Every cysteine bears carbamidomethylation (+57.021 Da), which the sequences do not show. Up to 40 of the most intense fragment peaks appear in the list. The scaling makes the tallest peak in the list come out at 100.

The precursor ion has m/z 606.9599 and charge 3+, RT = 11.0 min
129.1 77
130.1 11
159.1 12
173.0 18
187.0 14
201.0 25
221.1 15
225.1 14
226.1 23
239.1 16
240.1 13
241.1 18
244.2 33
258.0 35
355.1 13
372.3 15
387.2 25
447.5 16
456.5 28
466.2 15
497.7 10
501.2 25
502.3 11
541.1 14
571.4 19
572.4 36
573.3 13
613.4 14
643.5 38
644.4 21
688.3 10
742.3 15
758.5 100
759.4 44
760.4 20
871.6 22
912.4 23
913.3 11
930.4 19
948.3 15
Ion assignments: 244.2 [y2], 372.3 [y3], 501.2 [y4], 572.4 [y5], 643.5 [y6], 758.5 [y7], 871.6 [y8], 948.3 [b8], 129.1 [y1-18], 613.4 [b5-18], 742.3 [b6-18], 930.4 [b8-18], 187.0 [y3^2 or b3^2], 573.3 [y5 isotope], 644.4 [y6 isotope], 759.4 [y7 isotope]
First choice: EN[Deamidated]KEEETSIDAAEKPK
Est. probability: 95%
Could also be: nothing close
Modifications: deamidation on N2 | Monoisotopic mass: 1817.8531 Da | Error: +2.6 ppm | Matched intensity: 55% | Bond coverage: 7 of 15 | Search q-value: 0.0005

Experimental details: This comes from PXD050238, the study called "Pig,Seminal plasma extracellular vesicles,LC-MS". The sample derives from Sus scrofa domesticus. Extracellular vesicles isolated from seminal plasma by differential ultracentrifugation and 0.22 µm filtration; lysed in 8 M urea, reduced, alkylated, trypsin-digested by FASP; C18 nano-LC with 12-step separation on Orbitrap Fusion, data-dependent MS/MS. Recorded for this sample: strain: Yorkshire; material: seminal plasma extracellular vesicles; extract: ultracentrifugation-isolated vesicles, urea lysis, FASP trypsin digest. Digestion was done with trypsin. Acquisition: HCD on Orbitrap Fusion. Low-resolution MS/MS; allow 0.5 m/z on fragment masses.